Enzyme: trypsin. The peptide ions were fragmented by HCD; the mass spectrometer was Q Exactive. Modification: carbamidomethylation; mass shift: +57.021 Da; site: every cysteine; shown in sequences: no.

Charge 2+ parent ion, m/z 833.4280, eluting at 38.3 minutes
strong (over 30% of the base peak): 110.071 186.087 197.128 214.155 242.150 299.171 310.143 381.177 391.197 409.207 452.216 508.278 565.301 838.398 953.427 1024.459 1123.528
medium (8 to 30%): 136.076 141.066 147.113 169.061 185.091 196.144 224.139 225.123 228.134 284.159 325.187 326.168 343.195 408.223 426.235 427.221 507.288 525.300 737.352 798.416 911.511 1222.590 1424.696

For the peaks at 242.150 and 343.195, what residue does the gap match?
Peak-to-peak difference 101.045; matches threonine (T), residue mass 101.048.

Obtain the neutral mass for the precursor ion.
It is 1664.841 Da, since (m/z − 1.00728) × 2 gives that value.

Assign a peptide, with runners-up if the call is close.
QLTTVVADTGDIAAM(+31.99)K
Reliability: strong, 90%
Competing matches: none

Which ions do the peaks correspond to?
ion	m/z
y1	147.113
a2	214.155
b2-18	224.139
b2-17	225.123
b2	242.150
y2	310.143
b3-18	325.187
b3-17	326.168
b3	343.195
y3	381.177
b4-18	426.235
b4-17	427.221
y4	452.216
b5-18	525.300
y5	565.301
y7	737.352
y8	838.398
y9	953.427
y10	1024.459
y11	1123.528
y12	1222.590
y14	1424.696

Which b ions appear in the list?
b2 and b3.

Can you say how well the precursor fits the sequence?
The expected m/z is 833.4218, making the error +7.4 ppm.

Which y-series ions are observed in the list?
y1, y2, y3, y4, y5, y7, y8, y9, y10, y11, y12 and y14.

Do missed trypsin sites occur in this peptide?
None present.